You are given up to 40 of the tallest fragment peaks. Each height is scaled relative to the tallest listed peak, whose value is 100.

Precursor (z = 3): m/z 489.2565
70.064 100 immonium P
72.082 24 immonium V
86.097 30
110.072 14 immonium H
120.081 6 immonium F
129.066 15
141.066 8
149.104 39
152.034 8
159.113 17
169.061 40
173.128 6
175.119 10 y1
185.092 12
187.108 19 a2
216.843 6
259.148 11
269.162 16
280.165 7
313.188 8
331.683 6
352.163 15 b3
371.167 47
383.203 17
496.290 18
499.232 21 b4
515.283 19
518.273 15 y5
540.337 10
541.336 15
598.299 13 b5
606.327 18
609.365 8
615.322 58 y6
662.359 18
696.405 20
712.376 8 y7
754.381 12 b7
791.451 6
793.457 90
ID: DVHFVVGPPGGTQR (firm)
Formula: C65H100N20O19; Error: +0.2 ppm; Cleavages seen: 7 of 13; Source protein: BTB/POZ domain-containing protein 3 (BTBD3, Q9Y2F9); Precursor neutral mass: 1464.748 Da; Order not shown by the fragments: D1-H3, V6-G7, G10-Q13

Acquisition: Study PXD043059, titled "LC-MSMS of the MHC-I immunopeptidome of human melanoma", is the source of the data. Sample: Homo sapiens. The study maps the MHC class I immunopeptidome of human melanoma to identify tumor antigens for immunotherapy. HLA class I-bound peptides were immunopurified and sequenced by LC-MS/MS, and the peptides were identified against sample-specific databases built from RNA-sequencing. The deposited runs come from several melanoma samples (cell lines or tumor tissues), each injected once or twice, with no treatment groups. Conditions of this sample: extract: MHC class I immunoprecipitated peptides. Proteolytic digestion was not part of the sample preparation. Measurements were performed with orbitrap as the instrument.